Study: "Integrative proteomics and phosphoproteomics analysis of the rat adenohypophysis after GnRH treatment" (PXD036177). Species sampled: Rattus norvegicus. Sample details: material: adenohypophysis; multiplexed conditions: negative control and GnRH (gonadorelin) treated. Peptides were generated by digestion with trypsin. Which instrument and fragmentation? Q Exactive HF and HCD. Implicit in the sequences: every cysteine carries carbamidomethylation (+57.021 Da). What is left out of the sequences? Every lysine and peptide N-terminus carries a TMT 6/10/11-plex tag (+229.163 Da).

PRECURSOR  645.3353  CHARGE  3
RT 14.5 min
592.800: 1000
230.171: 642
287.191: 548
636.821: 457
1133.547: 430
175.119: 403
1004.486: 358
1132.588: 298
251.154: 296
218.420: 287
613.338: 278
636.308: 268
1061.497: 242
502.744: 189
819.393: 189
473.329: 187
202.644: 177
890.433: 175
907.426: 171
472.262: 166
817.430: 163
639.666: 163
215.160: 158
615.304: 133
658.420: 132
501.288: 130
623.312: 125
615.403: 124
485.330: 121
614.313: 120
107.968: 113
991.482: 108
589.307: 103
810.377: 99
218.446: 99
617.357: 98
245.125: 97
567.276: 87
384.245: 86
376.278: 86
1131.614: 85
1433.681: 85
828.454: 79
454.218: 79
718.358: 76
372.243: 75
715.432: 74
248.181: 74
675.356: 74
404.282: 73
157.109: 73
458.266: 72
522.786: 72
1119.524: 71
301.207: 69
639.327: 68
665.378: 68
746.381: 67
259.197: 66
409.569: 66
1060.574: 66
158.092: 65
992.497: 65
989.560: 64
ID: RN[Deamidated]NSLQTATENTQAR
Confidence in the match: probable, 90%
Alternatives: RNN[Deamidated]SLQTATENTQAR [outside chance, 5%]
Modified residues: deamidation on N2; Chemical formula: C74[13C]4H133N26[15N]O30; Precursor error: +1.3 ppm; Share of listed intensity explained: 23%; Bonds covered: 6 of 14; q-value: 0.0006; Residues whose order the peaks leave open: R1-N2, N3-Q6, T9-E10, N11-A14
Assigned peaks, taking the likeliest candidate: 157.109: y1-H2O, 158.092: y1-NH3, 175.119: y1, 230.171: whole tag, 251.154: b2^2+, 472.262: b6^2+, 522.786: b7^2+, 589.307: y5, 639.327: prec-H2O^3+, 639.666: prec-NH3^3+, 819.393: y7, 890.433: y8, 991.482: y9